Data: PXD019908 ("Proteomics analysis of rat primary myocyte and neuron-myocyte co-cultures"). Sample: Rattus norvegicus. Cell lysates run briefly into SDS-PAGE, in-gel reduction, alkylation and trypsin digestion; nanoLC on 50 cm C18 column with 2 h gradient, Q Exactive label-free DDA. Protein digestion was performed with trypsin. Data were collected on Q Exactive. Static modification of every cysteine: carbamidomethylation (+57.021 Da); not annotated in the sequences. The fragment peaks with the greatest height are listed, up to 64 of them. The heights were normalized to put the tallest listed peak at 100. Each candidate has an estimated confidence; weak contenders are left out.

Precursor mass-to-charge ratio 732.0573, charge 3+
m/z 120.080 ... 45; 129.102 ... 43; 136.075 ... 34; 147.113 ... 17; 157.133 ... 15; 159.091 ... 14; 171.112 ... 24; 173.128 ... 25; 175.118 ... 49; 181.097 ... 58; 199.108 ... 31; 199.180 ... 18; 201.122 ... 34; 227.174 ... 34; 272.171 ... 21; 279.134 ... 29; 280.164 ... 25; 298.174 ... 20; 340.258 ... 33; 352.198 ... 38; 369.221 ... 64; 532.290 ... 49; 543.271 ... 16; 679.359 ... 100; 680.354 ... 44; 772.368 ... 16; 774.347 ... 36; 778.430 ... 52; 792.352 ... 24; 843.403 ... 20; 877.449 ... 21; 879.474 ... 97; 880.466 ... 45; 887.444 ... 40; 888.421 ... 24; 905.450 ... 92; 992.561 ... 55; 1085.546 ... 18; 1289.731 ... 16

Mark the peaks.
y1 = 175.118, y2 = 272.171, y3 = 369.221, y4 = 532.290, y5 = 679.359, y6 = 778.430, y7 = 879.474, y8 = 992.561, y11 = 1289.731, b10 = 905.450, y3-NH3 = 352.198, b9-H2O = 774.347, b10-H2O = 887.444, b12-H2O = 1085.546, b12-H2O++ = 543.271, a10 = 877.449, internal PT-CO = 171.112, internal SL-CO = 173.128, internal PT-H2O = 181.097, internal PT = 199.108, internal SL = 201.122, imm(F) = 120.080, imm(Y) = 136.075

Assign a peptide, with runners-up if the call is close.
AGPHTSGPSLPTVLTVFYPPR [0.99]